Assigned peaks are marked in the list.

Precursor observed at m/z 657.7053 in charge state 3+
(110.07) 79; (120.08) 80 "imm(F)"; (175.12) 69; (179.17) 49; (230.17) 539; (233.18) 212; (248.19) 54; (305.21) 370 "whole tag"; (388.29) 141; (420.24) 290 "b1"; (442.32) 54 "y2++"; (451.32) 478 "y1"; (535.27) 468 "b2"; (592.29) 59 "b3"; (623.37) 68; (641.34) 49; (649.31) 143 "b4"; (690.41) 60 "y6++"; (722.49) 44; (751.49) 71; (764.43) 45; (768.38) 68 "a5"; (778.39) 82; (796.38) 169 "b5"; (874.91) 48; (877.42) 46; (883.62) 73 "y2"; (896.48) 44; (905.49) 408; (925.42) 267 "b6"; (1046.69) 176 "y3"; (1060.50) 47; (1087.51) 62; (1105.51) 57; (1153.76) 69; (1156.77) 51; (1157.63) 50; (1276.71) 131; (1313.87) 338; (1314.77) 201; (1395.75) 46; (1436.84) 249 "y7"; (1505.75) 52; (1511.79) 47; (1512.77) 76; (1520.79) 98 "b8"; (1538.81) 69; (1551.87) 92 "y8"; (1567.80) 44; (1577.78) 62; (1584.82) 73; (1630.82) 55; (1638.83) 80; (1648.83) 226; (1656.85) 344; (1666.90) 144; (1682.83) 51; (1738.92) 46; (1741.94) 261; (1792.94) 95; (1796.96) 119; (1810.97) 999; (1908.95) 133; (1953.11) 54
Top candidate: [TMTpro]-DDGGFEYK[TMTpro]K[TMTpro]
Match confidence: 99%
Mods: a TMTpro tag on the N-terminus, a TMTpro tag on K8 and a TMTpro tag on K9; Intensity explained: 34%; Bonds covered: 8 of 8; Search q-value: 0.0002; Protein: Coatomer subunit gamma-2 (Copg2, Q9QXK3); Location: 407-415; Organism: Mus musculus; Measured neutral mass: 1970.094 Da; Order not shown by the fragments: none

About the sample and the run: Biological source: Mus musculus. The sample: strain: C57BL/6J; genotype: wild type; mixed in run: ages 6, 15, 24 and 30 months. The digesting enzyme was trypsin. The instrument was Orbitrap Fusion Lumos.